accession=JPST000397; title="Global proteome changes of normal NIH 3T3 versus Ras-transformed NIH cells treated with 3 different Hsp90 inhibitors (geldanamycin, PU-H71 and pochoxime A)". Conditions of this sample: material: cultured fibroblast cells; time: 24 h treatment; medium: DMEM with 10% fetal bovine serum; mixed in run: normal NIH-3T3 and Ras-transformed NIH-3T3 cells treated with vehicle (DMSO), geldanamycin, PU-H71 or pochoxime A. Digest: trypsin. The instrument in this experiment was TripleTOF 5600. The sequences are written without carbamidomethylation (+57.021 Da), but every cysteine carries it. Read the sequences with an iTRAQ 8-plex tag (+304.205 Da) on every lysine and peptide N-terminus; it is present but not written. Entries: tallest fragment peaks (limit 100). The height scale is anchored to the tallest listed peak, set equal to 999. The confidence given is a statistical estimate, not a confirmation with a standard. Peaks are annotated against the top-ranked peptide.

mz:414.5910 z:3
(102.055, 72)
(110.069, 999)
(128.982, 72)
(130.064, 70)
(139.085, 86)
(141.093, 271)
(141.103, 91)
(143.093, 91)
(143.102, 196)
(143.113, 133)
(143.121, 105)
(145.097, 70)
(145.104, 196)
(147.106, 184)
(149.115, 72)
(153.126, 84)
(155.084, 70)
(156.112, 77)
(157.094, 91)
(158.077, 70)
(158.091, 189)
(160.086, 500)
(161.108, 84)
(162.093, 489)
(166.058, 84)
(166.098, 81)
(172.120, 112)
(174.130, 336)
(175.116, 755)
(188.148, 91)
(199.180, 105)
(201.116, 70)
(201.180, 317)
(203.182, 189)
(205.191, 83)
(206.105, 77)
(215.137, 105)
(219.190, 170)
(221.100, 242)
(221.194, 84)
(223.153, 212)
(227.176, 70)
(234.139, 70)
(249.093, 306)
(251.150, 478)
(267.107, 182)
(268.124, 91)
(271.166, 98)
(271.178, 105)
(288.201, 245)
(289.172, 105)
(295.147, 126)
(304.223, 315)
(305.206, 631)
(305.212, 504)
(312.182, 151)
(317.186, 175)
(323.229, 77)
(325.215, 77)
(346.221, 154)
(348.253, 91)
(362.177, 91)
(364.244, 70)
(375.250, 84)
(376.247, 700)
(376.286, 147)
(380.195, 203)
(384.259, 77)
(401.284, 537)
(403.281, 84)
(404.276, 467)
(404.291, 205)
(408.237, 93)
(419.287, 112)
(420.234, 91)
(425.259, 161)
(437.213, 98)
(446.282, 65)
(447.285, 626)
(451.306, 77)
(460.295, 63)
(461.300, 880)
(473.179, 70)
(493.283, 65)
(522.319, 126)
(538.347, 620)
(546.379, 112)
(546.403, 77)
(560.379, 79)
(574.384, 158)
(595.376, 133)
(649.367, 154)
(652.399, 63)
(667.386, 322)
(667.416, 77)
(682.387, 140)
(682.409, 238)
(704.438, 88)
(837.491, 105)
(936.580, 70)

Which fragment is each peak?
175.12 is y1, 312.18 is y2, 425.26 is y3, 538.35 is y4, 595.38 is y5, 682.41 is y6, 376.25 is b1, 447.29 is b2, 560.38 is b3, 704.44 is b5, 158.09 is y1-NH3, 295.15 is y2-NH3, 408.24 is y3-NH3, 348.25 is a1, 419.29 is a2, 110.07 is immonium H

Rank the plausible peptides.
#1 AALSGLLHR (0.99)

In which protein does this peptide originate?
Trifunctional enzyme subunit beta, mitochondrial (Hadhb, Q99JY0), residues 83 to 91.

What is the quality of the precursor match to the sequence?
Calculated m/z 414.5926 implies an error of -3.8 ppm.

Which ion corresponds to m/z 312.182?
Identity of m/z 312.182: y2 - the last 2 residues (HR), charge 1+.